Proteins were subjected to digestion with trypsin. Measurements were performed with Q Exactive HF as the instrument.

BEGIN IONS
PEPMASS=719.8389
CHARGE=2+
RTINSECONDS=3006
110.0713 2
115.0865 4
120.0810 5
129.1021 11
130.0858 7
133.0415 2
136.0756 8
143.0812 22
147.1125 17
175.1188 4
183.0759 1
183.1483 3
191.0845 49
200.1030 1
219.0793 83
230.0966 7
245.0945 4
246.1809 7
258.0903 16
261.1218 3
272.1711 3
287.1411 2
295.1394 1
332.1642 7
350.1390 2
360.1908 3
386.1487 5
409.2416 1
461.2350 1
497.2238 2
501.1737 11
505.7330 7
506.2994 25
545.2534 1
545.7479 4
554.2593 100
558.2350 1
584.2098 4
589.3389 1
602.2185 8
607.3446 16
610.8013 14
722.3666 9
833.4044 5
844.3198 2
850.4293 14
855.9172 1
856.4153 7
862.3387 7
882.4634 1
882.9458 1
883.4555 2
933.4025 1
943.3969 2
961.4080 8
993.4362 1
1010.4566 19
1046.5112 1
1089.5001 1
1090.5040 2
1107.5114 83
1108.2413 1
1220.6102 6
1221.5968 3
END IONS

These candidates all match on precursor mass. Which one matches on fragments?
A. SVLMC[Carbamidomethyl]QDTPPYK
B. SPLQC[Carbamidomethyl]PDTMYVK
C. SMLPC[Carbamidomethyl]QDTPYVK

The answer is C, SMLPC[Carbamidomethyl]QDTPYVK. The matched b and y ions number 1 for A, 3 for B and 14 for C.

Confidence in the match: 99%
Fragment ions: 129.1021 [y1-H2O] | 130.0858 [y1-NH3] | 133.0415 [immonium C(cam)] | 136.0756 [immonium Y] | 147.1125 [y1] | 191.0845 [a2] | 219.0793 [b2] | 230.0966 [internal PC[Carbamidomethyl]-CO] | 246.1809 [y2] | 258.0903 [internal PC[Carbamidomethyl]] | 261.1218 [internal PY] | 332.1642 [b3] | 360.1908 [internal PYV] | 386.1487 [internal PC[Carbamidomethyl]Q] | 409.2416 [y3] | 461.2350 [internal TPYV] | 497.2238 [y8-NH3^2] | 501.1737 [internal PC[Carbamidomethyl]QD] | 505.7330 [y8^2] | 506.2994 [y4] | 545.2534 [y9-H2O^2] | 545.7479 [y9-NH3^2] | 554.2593 [y9^2] | 589.3389 [y5-H2O] | 602.2185 [internal PC[Carbamidomethyl]QDT] | 607.3446 [y5] | 610.8013 [y10^2] | 722.3666 [y6] | 833.4044 [y7-NH3] | 850.4293 [y7] | 993.4362 [y8-NH3] | 1010.4566 [y8] | 1089.5001 [y9-H2O] | 1107.5114 [y9]